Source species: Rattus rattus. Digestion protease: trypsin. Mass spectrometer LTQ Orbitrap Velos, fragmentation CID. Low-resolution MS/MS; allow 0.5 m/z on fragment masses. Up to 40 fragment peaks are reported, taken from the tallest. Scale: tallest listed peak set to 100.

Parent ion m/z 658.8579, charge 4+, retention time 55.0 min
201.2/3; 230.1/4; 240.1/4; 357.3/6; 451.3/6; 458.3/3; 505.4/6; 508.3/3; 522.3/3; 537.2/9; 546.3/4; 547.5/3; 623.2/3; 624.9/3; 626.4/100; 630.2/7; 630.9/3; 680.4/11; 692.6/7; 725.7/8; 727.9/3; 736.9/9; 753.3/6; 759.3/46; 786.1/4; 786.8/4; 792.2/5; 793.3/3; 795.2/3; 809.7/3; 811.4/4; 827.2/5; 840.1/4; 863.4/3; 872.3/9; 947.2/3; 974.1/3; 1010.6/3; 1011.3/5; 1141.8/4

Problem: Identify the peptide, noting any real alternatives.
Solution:
- (+42.01)-ASGVTVNDEVIK(+304.21)VFNDM(+15.99)K(+304.21) - confident

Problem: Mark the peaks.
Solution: y1 +K(+304.21) = 451.3, y6++ = 537.2, y14+++ = 759.3, b2 +(+42.01)-AS = 201.2, b3-H2O = 240.1, a3 = 230.1

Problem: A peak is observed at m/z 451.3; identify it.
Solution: m/z 451.3 corresponds to y1, i.e. the last residue (K), charge 1+.